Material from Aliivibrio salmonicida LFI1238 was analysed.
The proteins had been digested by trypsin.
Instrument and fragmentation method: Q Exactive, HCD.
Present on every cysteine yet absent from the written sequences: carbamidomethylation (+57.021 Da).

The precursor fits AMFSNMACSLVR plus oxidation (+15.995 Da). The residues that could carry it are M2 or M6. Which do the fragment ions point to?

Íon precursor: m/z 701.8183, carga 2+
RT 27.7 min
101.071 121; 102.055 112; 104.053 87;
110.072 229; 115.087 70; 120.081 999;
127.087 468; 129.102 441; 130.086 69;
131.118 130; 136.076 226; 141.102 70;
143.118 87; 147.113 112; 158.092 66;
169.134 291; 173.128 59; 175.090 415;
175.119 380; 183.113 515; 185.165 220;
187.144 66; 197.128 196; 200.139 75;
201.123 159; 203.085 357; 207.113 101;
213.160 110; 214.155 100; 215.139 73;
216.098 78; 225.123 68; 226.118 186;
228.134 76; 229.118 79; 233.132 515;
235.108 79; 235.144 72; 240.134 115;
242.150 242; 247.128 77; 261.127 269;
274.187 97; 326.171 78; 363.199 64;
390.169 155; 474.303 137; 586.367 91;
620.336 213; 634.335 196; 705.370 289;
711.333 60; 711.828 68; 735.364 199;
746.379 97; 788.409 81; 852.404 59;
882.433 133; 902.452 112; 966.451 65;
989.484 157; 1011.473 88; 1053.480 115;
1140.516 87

The site turns out to be M6: AMFSNM[Oxidation]ACSLVR. Putting the modification on M6 matches b2 at 203.085, y8 at 966.451 and y9 at 1053.480; putting it on M2 does not.

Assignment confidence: 99%
Fragment annotation:
| m/z | ion |
|---|---|
| 104.053 | Imm-M |
| 120.081 | Imm-F |
| 158.092 | y1-NH3 |
| 175.090 | a2 |
| 175.119 | y1 |
| 203.085 | b2 |
| 274.187 | y2 |
| 474.303 | y4 |
| 634.335 | y5 |
| 705.370 | y6 |
| 788.409 | y7-CH4SO |
| 852.404 | y7 |
| 902.452 | y8-CH4SO |
| 966.451 | y8 |
| 989.484 | y9-CH4SO |
| 1053.480 | y9 |